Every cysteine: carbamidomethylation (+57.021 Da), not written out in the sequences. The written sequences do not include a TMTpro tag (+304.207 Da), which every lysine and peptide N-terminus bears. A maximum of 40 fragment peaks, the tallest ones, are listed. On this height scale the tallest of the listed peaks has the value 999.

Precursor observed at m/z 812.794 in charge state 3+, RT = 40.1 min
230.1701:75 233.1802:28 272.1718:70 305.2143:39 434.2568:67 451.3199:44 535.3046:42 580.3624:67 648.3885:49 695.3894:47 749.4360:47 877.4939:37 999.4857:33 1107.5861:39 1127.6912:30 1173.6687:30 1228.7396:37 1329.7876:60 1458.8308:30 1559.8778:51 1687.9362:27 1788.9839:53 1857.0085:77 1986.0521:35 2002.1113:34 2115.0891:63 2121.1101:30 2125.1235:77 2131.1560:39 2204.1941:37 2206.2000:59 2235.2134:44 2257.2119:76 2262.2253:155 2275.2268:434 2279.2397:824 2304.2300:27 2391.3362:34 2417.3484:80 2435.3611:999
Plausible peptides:
#1 ETLTQTETTKDEK, probability 0.99
Explained intensity: 21% | Cleavages seen: 12 of 12 | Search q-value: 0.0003 | Neutral mass: 2435.360 Da | Residues the ladder does not order: none
Fragment matches: b11 at 1857.0085 | y2 at 580.3624 | b1 at 434.2568 | y6 at 1329.7876 | y10 at 1788.9839 | y8 at 1559.8778 | b3 at 648.3885 | b4 at 749.4360 | y3 at 695.3894 | y1 at 451.3199 | b2 at 535.3046 | whole tag at 305.2143 | b7 at 1107.5861 | b5 at 877.4939 | y5 at 1228.7396 | b12 at 1986.0521 | y4 at 1127.6912 | y7 at 1458.8308 | y9 at 1687.9362

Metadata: Species sampled: Rattus norvegicus. Recorded for this sample: material: hippocampus; time: young adult (8 weeks old at start); tmt mix: ethanol gavage and water gavage rats; fraction: 20. The digest was prepared with trypsin. MS used: Q Exactive HF.